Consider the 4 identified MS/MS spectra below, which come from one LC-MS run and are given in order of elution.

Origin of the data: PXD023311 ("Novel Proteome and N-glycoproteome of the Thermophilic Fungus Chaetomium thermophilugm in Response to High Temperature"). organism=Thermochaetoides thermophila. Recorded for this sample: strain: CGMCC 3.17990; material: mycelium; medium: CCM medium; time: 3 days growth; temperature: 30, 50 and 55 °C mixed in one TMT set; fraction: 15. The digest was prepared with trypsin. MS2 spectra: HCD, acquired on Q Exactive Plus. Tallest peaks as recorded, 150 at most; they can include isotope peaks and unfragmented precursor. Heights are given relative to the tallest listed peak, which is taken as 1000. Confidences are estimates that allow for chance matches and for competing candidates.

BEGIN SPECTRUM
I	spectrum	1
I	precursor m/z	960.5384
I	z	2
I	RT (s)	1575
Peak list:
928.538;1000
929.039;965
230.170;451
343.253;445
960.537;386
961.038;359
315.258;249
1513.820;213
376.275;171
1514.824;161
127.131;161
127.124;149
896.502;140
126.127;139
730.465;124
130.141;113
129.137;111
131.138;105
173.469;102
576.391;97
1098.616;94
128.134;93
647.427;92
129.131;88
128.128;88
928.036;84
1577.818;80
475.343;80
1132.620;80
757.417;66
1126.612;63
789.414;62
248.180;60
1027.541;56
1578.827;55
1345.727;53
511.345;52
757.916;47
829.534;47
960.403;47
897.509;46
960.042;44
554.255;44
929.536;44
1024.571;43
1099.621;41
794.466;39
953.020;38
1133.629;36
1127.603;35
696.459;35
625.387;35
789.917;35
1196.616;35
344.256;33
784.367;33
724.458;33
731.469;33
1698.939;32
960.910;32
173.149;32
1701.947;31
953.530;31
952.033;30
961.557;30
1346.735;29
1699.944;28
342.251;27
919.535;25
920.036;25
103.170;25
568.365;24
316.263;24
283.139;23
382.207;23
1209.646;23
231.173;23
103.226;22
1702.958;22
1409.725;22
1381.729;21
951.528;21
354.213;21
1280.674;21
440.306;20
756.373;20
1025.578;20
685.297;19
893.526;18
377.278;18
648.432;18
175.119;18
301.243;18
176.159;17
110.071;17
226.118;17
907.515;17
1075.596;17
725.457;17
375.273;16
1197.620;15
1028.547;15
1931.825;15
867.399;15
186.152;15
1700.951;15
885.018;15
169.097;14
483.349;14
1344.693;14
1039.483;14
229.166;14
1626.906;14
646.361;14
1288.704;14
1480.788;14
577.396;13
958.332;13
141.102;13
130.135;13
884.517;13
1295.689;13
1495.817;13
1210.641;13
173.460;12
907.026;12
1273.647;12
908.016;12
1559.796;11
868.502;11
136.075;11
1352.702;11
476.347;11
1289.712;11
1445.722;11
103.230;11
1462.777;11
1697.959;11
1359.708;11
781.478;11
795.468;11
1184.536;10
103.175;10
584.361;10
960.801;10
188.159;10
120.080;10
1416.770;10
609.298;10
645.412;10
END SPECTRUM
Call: [+229.1629]-LPAGGVGDMVM[+15.9949]ATVK[+229.1629]
Conf.: 99%
Modified residues: a TMT 6/10/11-plex tag on the N-terminus, oxidation on M11 and a TMT 6/10/11-plex tag on K15
Formula: C78[13C]8H148N18[15N]2O24S2
Protein's organism: Chaetomium thermophilum
Annotation:
m/z 928.54: precursor-CH4SO^2+
m/z 929.04: precursor-CH4SO^2+ 13C
m/z 230.17: tag ion
m/z 343.25: b1
m/z 960.54: precursor^2+
m/z 961.04: precursor^2+ 13C
m/z 315.26: a1
m/z 1513.82: y14-CH4SO
m/z 376.28: y1
m/z 1514.82: y14-CH4SO 13C
m/z 127.13: tag reporter
m/z 127.12: tag reporter
m/z 896.50: b8
m/z 126.13: tag reporter
m/z 730.47: y5-CH4SO
m/z 130.14: tag reporter
m/z 129.14: tag reporter
m/z 131.14: tag reporter
m/z 576.39: y3
m/z 1098.62: a10
m/z 128.13: tag reporter
m/z 647.43: y4
m/z 129.13: tag reporter
m/z 128.13: tag reporter
m/z 1577.82: y14
m/z 475.34: y2
m/z 1132.62: y9-CH4SO
m/z 757.42: y14-CH4SO^2+
m/z 1126.61: b10
m/z 789.41: y14^2+
m/z 1027.54: b9
m/z 1578.83: y14 13C
m/z 1345.73: y12-CH4SO
m/z 511.35: b3
m/z 757.92: y14-CH4SO^2+ 13C
m/z 829.53: y6-CH4SO
m/z 897.51: b8 13C
m/z 929.54: precursor-CH4SO^2+ 13C2
m/z 1024.57: y7
m/z 1099.62: a10 13C
m/z 794.47: y5
m/z 1133.63: y9-CH4SO 13C
m/z 696.46: a6
m/z 625.39: b5
m/z 789.92: y14^2+ 13C
m/z 1196.62: y9
m/z 344.26: b1 13C
m/z 724.46: b6
m/z 731.47: y5-CH4SO 13C
m/z 952.03: precursor-H2O^2+ 13C
m/z 1346.74: y12-CH4SO 13C
m/z 568.37: b4
m/z 316.26: a1 13C
m/z 283.14: internal PAGG
m/z 382.21: internal PAGGV
m/z 1209.65: b11-CH4SO
m/z 231.17: tag ion 13C
m/z 1409.73: y12
m/z 1381.73: b13-CH4SO
m/z 951.53: precursor-H2O^2+
m/z 440.31: b2
m/z 1025.58: y7 13C
m/z 893.53: y6
m/z 377.28: y1 13C
m/z 648.43: y4 13C
m/z 226.12: internal PAG
m/z 1075.60: y8-CH4SO
m/z 725.46: b6 13C
m/z 1197.62: y9 13C
m/z 1028.55: b9 13C
m/z 483.35: a3
m/z 1344.69: b12
m/z 1288.70: y11-CH4SO
m/z 577.40: y3 13C
m/z 130.14: tag reporter
m/z 1295.69: y10
m/z 1210.64: b11-CH4SO 13C
m/z 1273.65: b11
m/z 1559.80: y14-H2O
m/z 868.50: a8
m/z 1352.70: y11
m/z 476.35: y2 13C
m/z 1289.71: y11-CH4SO 13C
m/z 1445.72: b13
m/z 781.48: b7
m/z 795.47: y5 13C
m/z 1416.77: y13-CH4SO

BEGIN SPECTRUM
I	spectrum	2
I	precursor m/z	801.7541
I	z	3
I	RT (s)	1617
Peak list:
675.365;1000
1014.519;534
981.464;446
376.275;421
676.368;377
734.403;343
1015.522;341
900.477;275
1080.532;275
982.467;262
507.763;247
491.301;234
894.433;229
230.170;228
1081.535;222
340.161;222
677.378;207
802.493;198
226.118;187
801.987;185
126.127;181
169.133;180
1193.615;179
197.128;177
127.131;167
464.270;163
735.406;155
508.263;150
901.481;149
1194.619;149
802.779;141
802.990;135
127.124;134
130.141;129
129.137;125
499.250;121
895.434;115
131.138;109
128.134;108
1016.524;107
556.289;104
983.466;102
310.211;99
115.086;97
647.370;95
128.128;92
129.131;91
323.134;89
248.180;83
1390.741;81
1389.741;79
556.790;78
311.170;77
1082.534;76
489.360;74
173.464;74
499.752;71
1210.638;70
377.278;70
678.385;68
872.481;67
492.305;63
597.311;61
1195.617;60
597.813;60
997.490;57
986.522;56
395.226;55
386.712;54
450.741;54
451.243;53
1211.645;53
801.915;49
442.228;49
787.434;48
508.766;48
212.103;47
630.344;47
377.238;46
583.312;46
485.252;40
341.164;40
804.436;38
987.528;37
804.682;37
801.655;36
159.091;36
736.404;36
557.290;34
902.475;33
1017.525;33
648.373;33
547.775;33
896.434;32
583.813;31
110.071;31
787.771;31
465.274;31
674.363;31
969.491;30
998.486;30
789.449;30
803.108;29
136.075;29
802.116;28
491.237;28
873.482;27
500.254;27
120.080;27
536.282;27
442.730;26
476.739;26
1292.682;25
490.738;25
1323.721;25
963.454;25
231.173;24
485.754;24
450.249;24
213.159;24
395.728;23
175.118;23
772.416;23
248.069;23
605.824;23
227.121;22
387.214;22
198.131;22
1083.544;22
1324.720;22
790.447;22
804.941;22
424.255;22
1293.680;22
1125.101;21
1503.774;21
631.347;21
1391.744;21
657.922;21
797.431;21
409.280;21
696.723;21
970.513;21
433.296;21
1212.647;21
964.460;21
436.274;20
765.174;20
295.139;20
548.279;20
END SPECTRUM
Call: [+229.1629]-FSPNPQNPVIVSC[+57.0215]GWDK[+229.1629]
Conf.: 99%
Modified residues: a TMT 6/10/11-plex tag on the N-terminus, carbamidomethylation on C13 and a TMT 6/10/11-plex tag on K17
Formula: C103[13C]8H169N25[15N]2O30S
Protein's organism: Chaetomium thermophilum
Annotation:
m/z 675.37: b4
m/z 1014.52: b7
m/z 981.46: y6
m/z 376.28: y1
m/z 676.37: b4 13C
m/z 734.40: y4
m/z 1015.52: b7 13C
m/z 900.48: b6
m/z 1080.53: y7
m/z 982.47: y6 13C
m/z 491.30: y2
m/z 894.43: y5
m/z 230.17: tag ion
m/z 1081.54: y7 13C
m/z 340.16: internal NPQ
m/z 677.38: b4 13C2
m/z 226.12: internal PQ
m/z 126.13: tag reporter
m/z 169.13: internal PV-CO
m/z 1193.62: y8
m/z 197.13: internal PV
m/z 127.13: tag reporter
m/z 464.27: b2
m/z 735.41: y4 13C
m/z 901.48: b6 13C
m/z 1194.62: y8 13C
m/z 127.12: tag reporter
m/z 130.14: tag reporter
m/z 129.14: tag reporter
m/z 895.43: y5 13C
m/z 131.14: tag reporter
m/z 128.13: tag reporter
m/z 1016.52: b7 13C2
m/z 983.47: y6 13C2
m/z 310.21: internal PVI
m/z 647.37: a4
m/z 128.13: tag reporter
m/z 129.13: tag reporter
m/z 1390.74: y10 13C
m/z 1389.74: y10
m/z 311.17: internal NPV
m/z 1082.53: y7 13C2
m/z 1210.64: b9
m/z 377.28: y1 13C
m/z 678.39: b4 13C3
m/z 872.48: a6
m/z 492.31: y2 13C
m/z 597.31: y8^2+
m/z 1195.62: y8 13C2
m/z 597.81: y8^2+ 13C
m/z 997.49: b7-NH3
m/z 986.52: a7
m/z 1211.65: b9 13C
m/z 212.10: internal PN
m/z 377.24: b1
m/z 341.16: internal NPQ 13C
m/z 987.53: a7 13C
m/z 159.09: imm W
m/z 736.40: y4 13C2
m/z 1017.53: b7 13C3
m/z 648.37: a4 13C
m/z 896.43: y5 13C2
m/z 465.27: b2 13C
m/z 998.49: b7-NH3 13C
m/z 491.24: y6^2+
m/z 873.48: a6 13C
m/z 120.08: imm F
m/z 536.28: internal PQNPV
m/z 1292.68: y9
m/z 1323.72: b10
m/z 963.45: y6-H2O
m/z 231.17: tag ion 13C
m/z 213.16: internal VI
m/z 772.42: b5
m/z 248.07: internal SC[+57.0215]
m/z 227.12: internal PQ 13C
m/z 198.13: internal PV 13C
m/z 1083.54: y7 13C3
m/z 1324.72: b10 13C
m/z 424.26: internal NPVI
m/z 1293.68: y9 13C
m/z 1503.77: y11
m/z 1391.74: y10 13C2
m/z 409.28: internal PVIV
m/z 1212.65: b9 13C2
m/z 964.46: y6-H2O 13C
m/z 436.27: a2

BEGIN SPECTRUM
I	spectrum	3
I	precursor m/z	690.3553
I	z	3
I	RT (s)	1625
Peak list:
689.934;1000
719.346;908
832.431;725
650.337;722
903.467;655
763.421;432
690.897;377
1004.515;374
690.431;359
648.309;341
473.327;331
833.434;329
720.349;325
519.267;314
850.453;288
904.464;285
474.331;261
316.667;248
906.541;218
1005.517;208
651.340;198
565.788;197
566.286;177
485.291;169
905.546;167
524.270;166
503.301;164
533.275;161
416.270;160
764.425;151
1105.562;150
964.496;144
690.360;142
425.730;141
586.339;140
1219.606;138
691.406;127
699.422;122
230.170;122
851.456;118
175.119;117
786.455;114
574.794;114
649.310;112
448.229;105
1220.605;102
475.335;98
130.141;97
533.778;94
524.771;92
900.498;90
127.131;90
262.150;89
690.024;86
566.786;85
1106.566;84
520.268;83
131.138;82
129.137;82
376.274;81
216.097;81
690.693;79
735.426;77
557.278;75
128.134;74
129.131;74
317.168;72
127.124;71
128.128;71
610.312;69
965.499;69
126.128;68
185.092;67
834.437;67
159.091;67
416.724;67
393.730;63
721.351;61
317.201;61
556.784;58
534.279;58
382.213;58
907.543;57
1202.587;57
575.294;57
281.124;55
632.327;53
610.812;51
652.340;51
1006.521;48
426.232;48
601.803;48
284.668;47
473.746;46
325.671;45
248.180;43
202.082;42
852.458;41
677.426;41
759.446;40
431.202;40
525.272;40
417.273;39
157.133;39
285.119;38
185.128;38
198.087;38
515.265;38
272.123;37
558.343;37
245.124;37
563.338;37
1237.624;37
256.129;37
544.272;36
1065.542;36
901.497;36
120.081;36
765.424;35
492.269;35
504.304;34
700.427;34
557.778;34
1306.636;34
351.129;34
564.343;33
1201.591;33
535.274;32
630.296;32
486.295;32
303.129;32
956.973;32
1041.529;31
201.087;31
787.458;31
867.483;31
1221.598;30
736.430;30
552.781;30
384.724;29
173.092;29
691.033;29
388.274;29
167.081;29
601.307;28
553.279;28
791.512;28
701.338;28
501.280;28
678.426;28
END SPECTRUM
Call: [+229.1629]-SVSM[+15.9949]LSNTTAIAEAWSR
Conf.: 99%
Modified residues: a TMT 6/10/11-plex tag on the N-terminus and oxidation on M4
Formula: C85[13C]4H146N23[15N]O30S
Protein's organism: Chaetomium thermophilum
Annotation:
m/z 719.35: y6
m/z 832.43: y7
m/z 650.34: b4
m/z 903.47: y8
m/z 763.42: b5
m/z 1004.52: y9
m/z 648.31: y5
m/z 833.43: y7 13C
m/z 720.35: y6 13C
m/z 519.27: y4
m/z 850.45: b6
m/z 904.46: y8 13C
m/z 1005.52: y9 13C
m/z 651.34: b4 13C
m/z 485.29: b3-H2O
m/z 503.30: b3
m/z 416.27: b2
m/z 764.43: b5 13C
m/z 1105.56: y10
m/z 964.50: b7
m/z 690.36: precursor^3+
m/z 586.34: b4-CH4SO
m/z 1219.61: y11
m/z 699.42: b5-CH4SO
m/z 230.17: tag ion
m/z 851.46: b6 13C
m/z 175.12: y1
m/z 786.46: b6-CH4SO
m/z 649.31: y5 13C
m/z 448.23: y3
m/z 1220.61: y11 13C
m/z 130.14: tag reporter
m/z 900.50: b7-CH4SO
m/z 127.13: tag reporter
m/z 262.15: y2
m/z 1106.57: y10 13C
m/z 520.27: y4 13C
m/z 131.14: tag reporter
m/z 129.14: tag reporter
m/z 216.10: internal NT
m/z 690.69: precursor^3+ 13C
m/z 735.43: a5
m/z 128.13: tag reporter
m/z 129.13: tag reporter
m/z 127.12: tag reporter
m/z 128.13: tag reporter
m/z 610.31: y11^2+
m/z 965.50: b7 13C
m/z 126.13: tag reporter
m/z 834.44: y7 13C2
m/z 159.09: imm W
m/z 721.35: y6 13C2
m/z 317.20: b1
m/z 1202.59: y11-NH3
m/z 632.33: b4-H2O
m/z 610.81: y11^2+ 13C
m/z 652.34: b4 13C2
m/z 1006.52: y9 13C2
m/z 202.08: internal SN
m/z 852.46: b6 13C2
m/z 431.20: y3-NH3
m/z 417.27: b2 13C
m/z 157.13: internal AI-CO
m/z 285.12: internal SNT-H2O
m/z 185.13: internal AI
m/z 198.09: internal NT-H2O
m/z 272.12: internal AEA
m/z 245.12: y2-NH3
m/z 1237.62: b10
m/z 1065.54: b8
m/z 901.50: b7-CH4SO 13C
m/z 765.42: b5 13C2
m/z 504.30: b3 13C
m/z 700.43: b5-CH4SO 13C
m/z 1306.64: y12
m/z 1201.59: y11-H2O
m/z 630.30: y5-H2O
m/z 486.30: b3-H2O 13C
m/z 303.13: internal SNT
m/z 201.09: internal AE
m/z 787.46: b6-CH4SO 13C
m/z 1221.60: y11 13C2
m/z 736.43: a5 13C
m/z 173.09: internal TA
m/z 691.03: precursor^3+ 13C2
m/z 388.27: a2
m/z 701.34: y6-H2O

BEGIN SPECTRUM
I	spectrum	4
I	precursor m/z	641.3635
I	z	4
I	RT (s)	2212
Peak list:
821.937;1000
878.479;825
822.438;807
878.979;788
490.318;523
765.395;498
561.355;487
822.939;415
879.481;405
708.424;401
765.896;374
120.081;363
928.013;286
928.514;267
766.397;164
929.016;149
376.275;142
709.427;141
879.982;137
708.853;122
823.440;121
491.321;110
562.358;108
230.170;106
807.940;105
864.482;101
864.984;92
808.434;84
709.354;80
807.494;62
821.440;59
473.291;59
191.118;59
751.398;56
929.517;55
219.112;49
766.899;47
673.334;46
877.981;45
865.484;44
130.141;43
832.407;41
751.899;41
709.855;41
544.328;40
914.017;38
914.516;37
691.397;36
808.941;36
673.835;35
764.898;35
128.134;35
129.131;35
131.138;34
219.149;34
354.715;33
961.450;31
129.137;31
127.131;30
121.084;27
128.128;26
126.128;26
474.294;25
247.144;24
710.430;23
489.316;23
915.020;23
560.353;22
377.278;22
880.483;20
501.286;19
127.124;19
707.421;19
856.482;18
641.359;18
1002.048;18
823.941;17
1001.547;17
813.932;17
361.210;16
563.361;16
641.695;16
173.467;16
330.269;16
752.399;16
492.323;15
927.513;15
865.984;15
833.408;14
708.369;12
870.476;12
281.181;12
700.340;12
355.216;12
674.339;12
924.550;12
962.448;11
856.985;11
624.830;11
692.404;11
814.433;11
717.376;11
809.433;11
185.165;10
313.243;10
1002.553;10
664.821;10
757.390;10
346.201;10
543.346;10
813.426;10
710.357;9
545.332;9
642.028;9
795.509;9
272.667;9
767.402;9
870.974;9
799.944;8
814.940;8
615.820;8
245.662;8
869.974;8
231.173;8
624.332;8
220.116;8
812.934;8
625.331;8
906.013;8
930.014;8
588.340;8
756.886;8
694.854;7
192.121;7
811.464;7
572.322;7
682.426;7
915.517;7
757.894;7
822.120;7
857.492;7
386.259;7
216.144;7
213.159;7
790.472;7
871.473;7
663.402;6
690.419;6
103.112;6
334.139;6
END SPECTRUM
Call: [+229.1629]-MLNEDELRDALLLVFANK[+229.1629]
Conf.: 99%
Modified residues: a TMT 6/10/11-plex tag on the N-terminus and a TMT 6/10/11-plex tag on K18
Formula: C109[13C]8H194N26[15N]2O33S
Protein's organism: Chaetomium thermophilum
Annotation:
m/z 821.94: b12^2+
m/z 878.48: b13^2+
m/z 822.44: b12^2+ 13C
m/z 878.98: b13^2+ 13C
m/z 490.32: y2
m/z 765.40: b11^2+
m/z 561.36: y3
m/z 822.94: b12^2+ 13C2
m/z 879.48: b13^2+ 13C2
m/z 708.42: y4
m/z 765.90: b11^2+ 13C
m/z 120.08: imm F
m/z 928.01: b14^2+
m/z 928.51: b14^2+ 13C
m/z 766.40: b11^2+ 13C2
m/z 929.02: b14^2+ 13C2
m/z 376.28: y1
m/z 709.43: y4 13C
m/z 879.98: b13^2+ 13C3
m/z 708.85: b10^2+
m/z 823.44: b12^2+ 13C3
m/z 491.32: y2 13C
m/z 562.36: y3 13C
m/z 230.17: tag ion
m/z 709.35: b10^2+ 13C
m/z 807.49: y5
m/z 473.29: y2-NH3
m/z 191.12: internal FA-CO
m/z 929.52: b14^2+ 13C3
m/z 219.11: internal FA
m/z 766.90: b11^2+ 13C3
m/z 673.33: b9^2+
m/z 130.14: tag reporter
m/z 832.41: b5
m/z 709.86: b10^2+ 13C2
m/z 544.33: y3-NH3
m/z 691.40: y4-NH3
m/z 673.84: b9^2+ 13C
m/z 128.13: tag reporter
m/z 129.13: tag reporter
m/z 131.14: tag reporter
m/z 219.15: internal VF-CO
m/z 354.72: y4^2+
m/z 961.45: b6
m/z 129.14: tag reporter
m/z 127.13: tag reporter
m/z 121.08: imm F 13C
m/z 128.13: tag reporter
m/z 126.13: tag reporter
m/z 474.29: y2-NH3 13C
m/z 247.14: internal VF
m/z 710.43: y4 13C2
m/z 377.28: y1 13C
m/z 127.12: tag reporter
m/z 1002.05: b15^2+ 13C
m/z 1001.55: b15^2+
m/z 813.93: b12-NH3^2+ 13C
m/z 361.21: b1
m/z 563.36: y3 13C2
m/z 492.32: y2 13C2
m/z 833.41: b5 13C
m/z 281.18: y3^2+
m/z 355.22: y4^2+ 13C
m/z 674.34: b9^2+ 13C2
m/z 962.45: b6 13C
m/z 692.40: y4-NH3 13C
m/z 814.43: b12-NH3^2+ 13C2
m/z 717.38: b4
m/z 185.17: internal LV-CO
m/z 1002.55: b15^2+ 13C2
m/z 664.82: b9-NH3^2+
m/z 757.39: b11-NH3^2+ 13C
m/z 346.20: y4-NH3^2+
m/z 543.35: y3-H2O
m/z 813.43: b12-NH3^2+
m/z 710.36: b10^2+ 13C3
m/z 545.33: y3-NH3 13C
m/z 272.67: y3-NH3^2+
m/z 814.94: b12-NH3^2+ 13C3
m/z 615.82: b8^2+
m/z 245.66: y2^2+
m/z 231.17: tag ion 13C
m/z 220.12: internal FA 13C
m/z 812.93: b12-H2O^2+
m/z 588.34: b3
m/z 756.89: b11-NH3^2+
m/z 192.12: internal FA-CO 13C
m/z 757.89: b11-NH3^2+ 13C2
m/z 213.16: internal LV
m/z 790.47: y5-NH3